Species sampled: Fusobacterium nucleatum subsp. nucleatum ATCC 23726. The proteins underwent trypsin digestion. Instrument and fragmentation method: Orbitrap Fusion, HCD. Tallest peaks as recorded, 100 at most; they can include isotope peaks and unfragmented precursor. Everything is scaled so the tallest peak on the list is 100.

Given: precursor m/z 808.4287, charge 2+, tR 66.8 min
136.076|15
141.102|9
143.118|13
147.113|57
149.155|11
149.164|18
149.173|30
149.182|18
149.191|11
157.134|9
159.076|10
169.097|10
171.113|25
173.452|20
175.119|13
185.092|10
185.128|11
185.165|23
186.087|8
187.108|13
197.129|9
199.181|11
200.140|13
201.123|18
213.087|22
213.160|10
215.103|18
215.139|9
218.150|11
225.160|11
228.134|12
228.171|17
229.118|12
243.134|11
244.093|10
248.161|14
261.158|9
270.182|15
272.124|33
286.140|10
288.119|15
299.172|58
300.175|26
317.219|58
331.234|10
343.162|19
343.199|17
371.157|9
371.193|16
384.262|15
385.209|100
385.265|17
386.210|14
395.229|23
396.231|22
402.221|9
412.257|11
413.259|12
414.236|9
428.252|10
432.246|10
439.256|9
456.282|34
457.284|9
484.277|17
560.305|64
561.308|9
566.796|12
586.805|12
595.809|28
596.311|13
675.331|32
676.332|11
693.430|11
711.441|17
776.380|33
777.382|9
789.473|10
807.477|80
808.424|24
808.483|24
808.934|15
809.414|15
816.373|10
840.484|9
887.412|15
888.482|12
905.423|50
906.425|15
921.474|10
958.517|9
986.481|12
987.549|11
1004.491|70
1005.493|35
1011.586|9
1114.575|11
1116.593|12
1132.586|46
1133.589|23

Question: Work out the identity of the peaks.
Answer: y1 +K at 147.113; y3 +GI at 317.219; y4 +D at 432.246; y6 +GA at 560.305; y7 +N[+0.9840] at 675.331; y8 +T at 776.380; y9 +E at 905.423; y10 +V at 1004.491; y11 +K at 1132.586; y11²⁺ at 566.796; b2 +LG at 171.113; b3 +V at 270.182; b4 +D at 385.209; b5 +V at 484.277; b7 +KV at 711.441; b8 +E at 840.484; y4-H2O at 414.236; y9-H2O at 887.412; y10-H2O at 986.481; y11-H2O at 1114.575; b7-H2O at 693.430; a2 at 143.118; a5 at 456.282; internal VD-CO at 187.108; internal VE-CO at 201.123; internal VD at 215.103; internal VK at 228.171; internal VE at 229.118; internal N[+0.9840]GA at 244.093; internal GVD at 272.124; internal DGI at 286.140; internal DVK at 343.199; internal GVDV at 371.193; b4 M+1 at 386.210; a5 M+1 at 457.284; y6 M+1 at 561.308; y7 M+1 at 676.332; y8 M+1 at 777.382; y9 M+1 at 906.425; y10 M+1 at 1005.493; y11 M+1 at 1133.589

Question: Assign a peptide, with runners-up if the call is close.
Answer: LGVDVKVETN[+0.9840]GADGIK
Confidence: 99%

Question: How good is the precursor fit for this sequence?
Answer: The m/z should be 808.4305 in theory, so the error is -2.2 ppm.

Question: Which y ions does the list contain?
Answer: y1, y3, y4, y6, y7, y8, y9, y10 and y11.

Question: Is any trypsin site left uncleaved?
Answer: No cut occurred after K6, so the count is 1.